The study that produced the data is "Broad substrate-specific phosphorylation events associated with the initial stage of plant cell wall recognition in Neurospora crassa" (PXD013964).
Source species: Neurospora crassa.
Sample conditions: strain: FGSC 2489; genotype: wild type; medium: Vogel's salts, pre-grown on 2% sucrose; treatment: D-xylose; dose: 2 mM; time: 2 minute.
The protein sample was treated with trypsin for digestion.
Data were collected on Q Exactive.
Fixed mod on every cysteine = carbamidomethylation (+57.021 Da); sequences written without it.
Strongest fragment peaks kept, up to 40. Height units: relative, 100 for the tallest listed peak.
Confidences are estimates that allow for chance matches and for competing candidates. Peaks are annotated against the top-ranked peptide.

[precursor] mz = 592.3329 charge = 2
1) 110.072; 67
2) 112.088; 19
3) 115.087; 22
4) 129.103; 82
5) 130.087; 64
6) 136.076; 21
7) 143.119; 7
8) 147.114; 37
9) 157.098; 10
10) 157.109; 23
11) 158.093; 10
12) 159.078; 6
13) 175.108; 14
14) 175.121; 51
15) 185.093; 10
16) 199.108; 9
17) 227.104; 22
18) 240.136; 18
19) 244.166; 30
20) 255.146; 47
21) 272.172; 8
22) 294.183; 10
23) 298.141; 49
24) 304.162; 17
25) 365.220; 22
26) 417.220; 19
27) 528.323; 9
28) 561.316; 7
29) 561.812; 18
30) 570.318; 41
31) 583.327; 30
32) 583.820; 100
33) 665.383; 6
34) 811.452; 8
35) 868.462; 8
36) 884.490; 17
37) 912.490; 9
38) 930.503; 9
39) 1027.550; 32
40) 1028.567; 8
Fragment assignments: 175.121 -> y1 +R, 272.172 -> y2 +P, 294.183 -> y5++ +ITT, 930.503 -> y9, 1027.550 -> y10 +P, 811.452 -> b8, 912.490 -> b9 +T, 157.109 -> y1-H2O, 158.093 -> y1-NH3, 255.146 -> y2-NH3, 570.318 -> y5-NH3, 583.327 -> precursor-H2O++, 583.820 -> precursor-NH3++, 112.088 -> Imm-R-NH3
Candidate peptides:
#1 RPGQSAITTPR (prob. 99%)
Modifications: none
Chemical formula: C49H86N18O16
Calculated mass: 1182.6469 Da
Precursor mass error: +3.7 ppm
Bond coverage: 6 of 10
Protein match: Chorismate synthase aro-2 (aro-2, Q12640)
Location: 47-57
Neutral mass: 1182.651 Da
Order taken from the database: G3-A6, I7-T8